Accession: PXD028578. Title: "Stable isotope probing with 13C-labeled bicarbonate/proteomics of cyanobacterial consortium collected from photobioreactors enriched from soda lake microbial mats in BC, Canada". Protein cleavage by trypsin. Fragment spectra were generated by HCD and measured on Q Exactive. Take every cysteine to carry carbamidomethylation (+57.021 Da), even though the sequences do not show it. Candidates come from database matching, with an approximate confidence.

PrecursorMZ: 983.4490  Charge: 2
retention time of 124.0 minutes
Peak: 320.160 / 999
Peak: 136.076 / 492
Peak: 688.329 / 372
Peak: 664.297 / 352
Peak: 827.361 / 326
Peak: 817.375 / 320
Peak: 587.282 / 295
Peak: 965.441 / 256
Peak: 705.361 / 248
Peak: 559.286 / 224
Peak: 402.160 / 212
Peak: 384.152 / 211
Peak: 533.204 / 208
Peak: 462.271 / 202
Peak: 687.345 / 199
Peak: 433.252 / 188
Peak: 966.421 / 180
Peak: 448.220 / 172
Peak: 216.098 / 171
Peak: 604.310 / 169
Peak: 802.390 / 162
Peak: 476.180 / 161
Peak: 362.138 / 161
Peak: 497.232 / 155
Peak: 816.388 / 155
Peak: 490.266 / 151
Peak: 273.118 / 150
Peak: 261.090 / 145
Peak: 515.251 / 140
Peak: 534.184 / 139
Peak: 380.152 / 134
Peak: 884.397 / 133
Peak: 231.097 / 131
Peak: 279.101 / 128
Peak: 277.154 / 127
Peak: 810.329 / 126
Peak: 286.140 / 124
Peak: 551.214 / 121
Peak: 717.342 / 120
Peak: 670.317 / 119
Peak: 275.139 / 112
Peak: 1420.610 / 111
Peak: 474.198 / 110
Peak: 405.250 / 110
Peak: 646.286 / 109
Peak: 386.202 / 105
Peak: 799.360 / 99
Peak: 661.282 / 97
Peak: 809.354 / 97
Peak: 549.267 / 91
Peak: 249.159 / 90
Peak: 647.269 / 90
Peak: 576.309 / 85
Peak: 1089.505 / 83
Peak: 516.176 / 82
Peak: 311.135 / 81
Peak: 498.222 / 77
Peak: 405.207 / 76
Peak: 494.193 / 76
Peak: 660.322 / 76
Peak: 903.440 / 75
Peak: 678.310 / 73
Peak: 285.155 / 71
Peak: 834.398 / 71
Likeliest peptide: LGDFIESDGETPEDQVSK
Est. probability: 90%
Alternatives: n/a
Mods: none
Formula: C83H128N20O35
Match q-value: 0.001
Stretches of unproven order: L1-D3, F4-I5, S7-D8, G9-E10, P12-K18
Matched peaks: y7 802.39 | y8 903.44 | y10 1089.51 | y12^2 646.29 | y13 1420.61 | b3 286.14